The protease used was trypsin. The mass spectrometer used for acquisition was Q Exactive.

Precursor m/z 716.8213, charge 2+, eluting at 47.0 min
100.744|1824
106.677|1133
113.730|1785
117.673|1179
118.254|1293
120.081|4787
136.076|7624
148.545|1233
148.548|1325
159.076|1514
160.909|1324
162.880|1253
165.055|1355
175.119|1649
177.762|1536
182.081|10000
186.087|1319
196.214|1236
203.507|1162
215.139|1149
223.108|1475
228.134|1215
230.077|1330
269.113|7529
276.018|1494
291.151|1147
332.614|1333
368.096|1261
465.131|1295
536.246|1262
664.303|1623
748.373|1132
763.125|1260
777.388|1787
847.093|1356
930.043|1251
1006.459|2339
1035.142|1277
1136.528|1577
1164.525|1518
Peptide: SREYQLNDSASY (prob. 99%)
Modified residues: none | Elemental formula: C60H89N17O24 | Mass error: +1.0 ppm | Explained intensity: 49% | Bonds covered: 6 of 11 | Cleavage: one end was not made by the enzyme | Residues whose order the peaks leave open: S1-Y4, N7-D8, S9-A10
Fragment assignments: imm. Y 136.076 | SA internal 159.076 | y1 182.081 | LN internal 228.134 | ND internal 230.077 | y2 269.113 | b4 536.246 | b5 664.303 | b6 777.388 | b8 1006.459 | a10 1136.528 | b10 1164.525